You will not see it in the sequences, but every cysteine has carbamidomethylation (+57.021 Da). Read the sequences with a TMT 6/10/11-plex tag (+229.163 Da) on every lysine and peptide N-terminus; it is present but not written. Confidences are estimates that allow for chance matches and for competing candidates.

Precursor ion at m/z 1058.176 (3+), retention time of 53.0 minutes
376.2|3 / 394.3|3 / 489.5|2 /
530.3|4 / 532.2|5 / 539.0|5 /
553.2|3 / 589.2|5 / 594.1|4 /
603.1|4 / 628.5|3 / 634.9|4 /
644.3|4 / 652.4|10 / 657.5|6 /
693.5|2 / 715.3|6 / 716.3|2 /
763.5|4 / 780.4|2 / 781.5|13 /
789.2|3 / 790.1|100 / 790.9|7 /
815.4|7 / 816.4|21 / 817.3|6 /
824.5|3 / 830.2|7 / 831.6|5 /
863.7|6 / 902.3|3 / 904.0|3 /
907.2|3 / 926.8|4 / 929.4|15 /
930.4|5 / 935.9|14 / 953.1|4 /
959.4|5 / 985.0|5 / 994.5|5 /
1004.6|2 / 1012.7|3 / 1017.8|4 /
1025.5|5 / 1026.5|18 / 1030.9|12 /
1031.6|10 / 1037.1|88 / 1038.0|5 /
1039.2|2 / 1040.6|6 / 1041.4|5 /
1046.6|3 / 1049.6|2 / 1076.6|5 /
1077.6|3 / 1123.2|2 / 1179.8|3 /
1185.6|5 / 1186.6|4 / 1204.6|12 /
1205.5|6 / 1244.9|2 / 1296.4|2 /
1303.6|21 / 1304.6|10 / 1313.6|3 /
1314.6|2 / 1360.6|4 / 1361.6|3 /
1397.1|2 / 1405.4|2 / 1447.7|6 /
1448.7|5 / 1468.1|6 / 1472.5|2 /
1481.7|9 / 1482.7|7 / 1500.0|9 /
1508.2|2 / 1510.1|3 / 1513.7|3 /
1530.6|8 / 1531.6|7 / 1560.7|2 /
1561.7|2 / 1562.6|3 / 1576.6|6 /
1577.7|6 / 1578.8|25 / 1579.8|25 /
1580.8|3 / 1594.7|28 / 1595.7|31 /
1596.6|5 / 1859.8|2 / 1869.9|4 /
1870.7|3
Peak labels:
790.1 y(14)(2+)
1595.7 b(14) 13C
1594.7 b(14)
1578.8 y(14)
1579.8 y(14) 13C
1303.6 b(11)
816.4 y(7)
929.4 y(8) or b(8)
935.9 y(17)(2+)
1204.6 b(10)
1304.6 b(11) 13C
652.4 b(11)(2+)
1500.0 b(27)(2+)
1481.7 y(13)
1482.7 y(13) 13C
815.4 b(7)
817.3 y(7) 13C
1205.5 b(10) 13C
1447.7 b(13)
715.3 y(6)
1076.6 b(9)
532.2 b(4)
994.5 b(18)(2+)
589.2 b(5)
1448.7 b(13) 13C
985.0 y(18)(2+)
1185.6 y(10)
1360.6 b(12)
1869.9 y(17)
1313.6 y(11)
1077.6 b(9) 13C
553.2 y(4)-H2O
1870.7 y(17) 13C
1361.6 b(12) 13C
1561.7 y(14)-NH3
716.3 y(6) 13C
1314.6 y(11) 13C
Rank 1: SGASGPENFQVGSM(ox)PPAQQQITSGQMHR
Certainty: very high, 99%
Chemical formula: C129[13C]4H211N40[15N]O45S2
Share of listed intensity explained: 55%
Cleavages seen: 15 of 27

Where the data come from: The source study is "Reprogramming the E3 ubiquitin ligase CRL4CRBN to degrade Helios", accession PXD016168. The sample was obtained from Homo sapiens. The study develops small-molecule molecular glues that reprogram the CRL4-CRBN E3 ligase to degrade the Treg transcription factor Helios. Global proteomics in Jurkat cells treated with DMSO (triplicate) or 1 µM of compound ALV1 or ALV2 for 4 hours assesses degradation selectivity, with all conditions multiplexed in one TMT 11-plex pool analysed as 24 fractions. Sample details: run type: fraction series; strain: Jurkat; material: cells; health: T-cell acute lymphoblastic leukemia cell line; time: 4 hours; tmt channels: vehicle (DMSO) x3, ALV1 1 µM, ALV2 1 µM; fraction: 2. Protein digestion was performed with trypsin. Fragmentation was carried out by CID, with Orbitrap Fusion Lumos as the instrument. Expect fragment mass errors of up to 0.5 m/z.